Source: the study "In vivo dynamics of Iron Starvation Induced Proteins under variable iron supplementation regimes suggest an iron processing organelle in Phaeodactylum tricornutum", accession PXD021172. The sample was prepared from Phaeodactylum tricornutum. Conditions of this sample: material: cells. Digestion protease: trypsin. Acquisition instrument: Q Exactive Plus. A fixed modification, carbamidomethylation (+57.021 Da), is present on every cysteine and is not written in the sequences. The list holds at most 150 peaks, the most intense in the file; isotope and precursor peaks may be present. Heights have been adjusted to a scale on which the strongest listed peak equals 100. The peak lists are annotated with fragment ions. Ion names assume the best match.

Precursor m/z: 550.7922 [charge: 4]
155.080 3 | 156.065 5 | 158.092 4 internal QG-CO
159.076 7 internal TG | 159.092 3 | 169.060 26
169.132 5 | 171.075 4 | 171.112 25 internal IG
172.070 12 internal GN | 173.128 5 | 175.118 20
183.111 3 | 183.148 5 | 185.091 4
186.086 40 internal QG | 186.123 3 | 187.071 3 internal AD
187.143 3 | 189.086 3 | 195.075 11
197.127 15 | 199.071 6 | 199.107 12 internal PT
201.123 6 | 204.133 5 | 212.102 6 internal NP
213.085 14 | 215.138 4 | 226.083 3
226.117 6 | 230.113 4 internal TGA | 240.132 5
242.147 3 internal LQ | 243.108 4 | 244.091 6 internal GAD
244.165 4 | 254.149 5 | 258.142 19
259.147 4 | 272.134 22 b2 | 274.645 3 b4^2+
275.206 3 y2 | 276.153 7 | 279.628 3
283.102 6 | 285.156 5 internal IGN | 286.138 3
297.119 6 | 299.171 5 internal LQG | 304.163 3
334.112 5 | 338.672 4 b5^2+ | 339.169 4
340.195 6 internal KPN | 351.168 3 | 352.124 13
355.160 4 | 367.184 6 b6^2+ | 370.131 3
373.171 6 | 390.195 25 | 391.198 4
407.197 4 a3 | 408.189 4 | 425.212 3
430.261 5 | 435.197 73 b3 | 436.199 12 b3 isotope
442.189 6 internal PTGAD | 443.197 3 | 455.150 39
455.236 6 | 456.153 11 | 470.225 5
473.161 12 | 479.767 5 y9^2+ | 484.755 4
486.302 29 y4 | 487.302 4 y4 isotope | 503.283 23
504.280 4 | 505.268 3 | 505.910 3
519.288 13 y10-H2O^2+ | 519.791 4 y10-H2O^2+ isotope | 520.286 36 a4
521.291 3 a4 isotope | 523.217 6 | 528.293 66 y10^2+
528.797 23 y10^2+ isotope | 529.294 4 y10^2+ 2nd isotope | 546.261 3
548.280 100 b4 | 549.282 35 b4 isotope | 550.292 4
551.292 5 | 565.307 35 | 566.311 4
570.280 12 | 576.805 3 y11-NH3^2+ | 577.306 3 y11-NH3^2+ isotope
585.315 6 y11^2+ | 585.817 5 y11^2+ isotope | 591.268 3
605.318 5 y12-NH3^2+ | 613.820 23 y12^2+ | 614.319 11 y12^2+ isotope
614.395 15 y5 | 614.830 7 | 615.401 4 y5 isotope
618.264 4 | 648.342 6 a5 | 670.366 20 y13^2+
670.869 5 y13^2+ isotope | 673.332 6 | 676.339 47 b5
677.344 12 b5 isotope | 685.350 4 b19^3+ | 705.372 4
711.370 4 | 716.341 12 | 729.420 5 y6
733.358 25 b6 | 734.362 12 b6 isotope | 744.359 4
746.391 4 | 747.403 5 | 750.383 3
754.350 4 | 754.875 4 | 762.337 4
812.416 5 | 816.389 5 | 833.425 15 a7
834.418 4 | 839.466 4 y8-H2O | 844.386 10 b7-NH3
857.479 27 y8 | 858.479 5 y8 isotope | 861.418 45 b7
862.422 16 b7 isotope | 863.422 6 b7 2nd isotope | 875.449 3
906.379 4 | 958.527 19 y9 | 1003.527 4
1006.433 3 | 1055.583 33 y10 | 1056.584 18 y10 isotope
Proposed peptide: RDYLQGQIGNPTGADKPNKK
Confidence in the match: 0.99
Calculated mass: 2199.1396 Da; Backbone bonds with an ion: 16 of 19; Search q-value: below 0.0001; Organism: Phaeodactylum tricornutum